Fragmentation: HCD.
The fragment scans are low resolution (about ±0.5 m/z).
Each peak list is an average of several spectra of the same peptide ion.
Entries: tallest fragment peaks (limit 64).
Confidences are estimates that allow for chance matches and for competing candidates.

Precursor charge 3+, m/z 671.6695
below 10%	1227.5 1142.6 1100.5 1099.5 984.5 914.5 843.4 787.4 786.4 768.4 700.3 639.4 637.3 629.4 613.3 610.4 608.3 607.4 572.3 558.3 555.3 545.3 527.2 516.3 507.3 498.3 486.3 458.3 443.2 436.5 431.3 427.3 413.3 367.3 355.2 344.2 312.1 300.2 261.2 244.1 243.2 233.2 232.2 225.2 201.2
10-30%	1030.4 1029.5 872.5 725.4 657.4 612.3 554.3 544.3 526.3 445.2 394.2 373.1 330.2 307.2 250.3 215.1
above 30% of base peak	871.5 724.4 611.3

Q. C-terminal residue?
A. K = lysine.

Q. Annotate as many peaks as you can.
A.
215.1: b2
244.1: y2
312.1: b3-H2O
330.2: b3
445.2: b4
516.3: a5
526.3: b5-H2O
527.2: b5-H2O 13C
544.3: b5
545.3: b5 13C
629.4: a6
657.4: b6
724.4: y7
725.4: y7 13C
768.4: b7-H2O
786.4: b7
787.4: b7 13C
843.4: b8
871.5: y8
872.5: y8 13C
914.5: b9
984.5: y9
1029.5: b10
1030.4: b10 13C
1099.5: y10
1100.5: y10 13C
1142.6: b11
1227.5: y12

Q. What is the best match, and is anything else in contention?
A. TLDDVIEGADIFL[Label:13C(6)]GC[Carbamidomethyl]SGPK (very strong, 99%)